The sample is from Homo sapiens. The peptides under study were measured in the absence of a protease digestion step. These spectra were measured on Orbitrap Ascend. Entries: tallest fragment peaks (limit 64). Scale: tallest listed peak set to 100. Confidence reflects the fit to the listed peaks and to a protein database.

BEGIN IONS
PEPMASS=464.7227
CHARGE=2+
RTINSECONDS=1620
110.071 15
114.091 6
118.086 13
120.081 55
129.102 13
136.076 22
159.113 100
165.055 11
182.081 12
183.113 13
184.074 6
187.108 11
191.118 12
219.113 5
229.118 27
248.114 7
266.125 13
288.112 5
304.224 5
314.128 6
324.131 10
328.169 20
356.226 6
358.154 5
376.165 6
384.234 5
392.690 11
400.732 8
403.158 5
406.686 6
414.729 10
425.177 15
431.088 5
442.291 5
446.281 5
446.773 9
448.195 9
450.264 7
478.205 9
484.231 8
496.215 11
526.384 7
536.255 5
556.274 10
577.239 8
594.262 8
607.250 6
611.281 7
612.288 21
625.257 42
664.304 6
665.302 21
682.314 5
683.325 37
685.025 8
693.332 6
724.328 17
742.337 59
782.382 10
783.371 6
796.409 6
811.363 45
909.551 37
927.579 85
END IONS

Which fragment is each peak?
118.086 y1 +V, 556.274 y5, 742.337 y7 +DA, 187.108 b2 +SV, 611.281 b6, 682.314 b7 +A, 811.363 b8 +E, 229.118 y2-H2O, 724.328 y7-H2O, 664.304 b7-H2O, 159.113 a2, 324.131 internal DAH, 425.177 internal DAHT, 110.071 H immonium

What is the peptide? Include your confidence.
SVDAHTAEV (confidence 99%)
Probably mixed in: FAQHQAEV (2+), giving 219.113 b2, 484.231 b4, 612.288 b5, 683.325 b6, 782.382 y7